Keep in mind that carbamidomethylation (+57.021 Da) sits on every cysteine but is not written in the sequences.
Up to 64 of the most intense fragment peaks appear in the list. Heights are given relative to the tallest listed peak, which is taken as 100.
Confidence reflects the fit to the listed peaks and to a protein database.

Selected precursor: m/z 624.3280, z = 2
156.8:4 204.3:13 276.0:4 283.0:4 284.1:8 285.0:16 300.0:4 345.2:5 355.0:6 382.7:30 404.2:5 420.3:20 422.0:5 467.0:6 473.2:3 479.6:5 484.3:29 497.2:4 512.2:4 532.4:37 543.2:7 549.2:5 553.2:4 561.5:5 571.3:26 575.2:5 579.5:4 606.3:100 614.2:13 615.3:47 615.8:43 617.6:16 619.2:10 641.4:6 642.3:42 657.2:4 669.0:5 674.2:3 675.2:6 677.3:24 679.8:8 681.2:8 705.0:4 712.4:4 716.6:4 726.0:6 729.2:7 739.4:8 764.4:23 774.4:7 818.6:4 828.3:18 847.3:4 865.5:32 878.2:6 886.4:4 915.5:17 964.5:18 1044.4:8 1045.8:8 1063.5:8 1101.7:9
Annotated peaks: 204.3: y2; 420.3: y4; 549.2: y5; 606.3: y6; 677.3: y7; 764.4: y8; 382.7: y8++; 865.5: y9; 964.5: y10; 1063.5: y11; 532.4: y11++; 284.1: b3; 484.3: b5; 571.3: b6; 642.3: b7; 828.3: b9; 915.5: b10; 1044.4: b11; 1101.7: b12; 847.3: y9-H2O; 681.2: b8-H2O; 615.3: p-H2O++
Plausible peptides:
1) ALVVTSAGESEGK (confidence 99%)
Modified residues: none
Elemental formula: C52H90N14O21
Precursor error: +0.8 ppm
Matched intensity: 65%
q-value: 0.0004
Protein's organism: Desulfococcus multivorans
Observed mass: 1246.641 Da
Order taken from the database: A1-L2

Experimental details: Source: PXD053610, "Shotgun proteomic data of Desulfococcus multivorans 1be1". The biological material was derived from Desulfococcus multivorans DSM 2059. Sample conditions: strain: 1be1 (DSM 2059); material: cells; extract: whole-cell lysate, tryptic digest (soluble proteins, shotgun). Cleavage enzyme: trypsin. MS instrument: Bruker Daltonics amaZon series. Fragment tolerance: 0.5 m/z.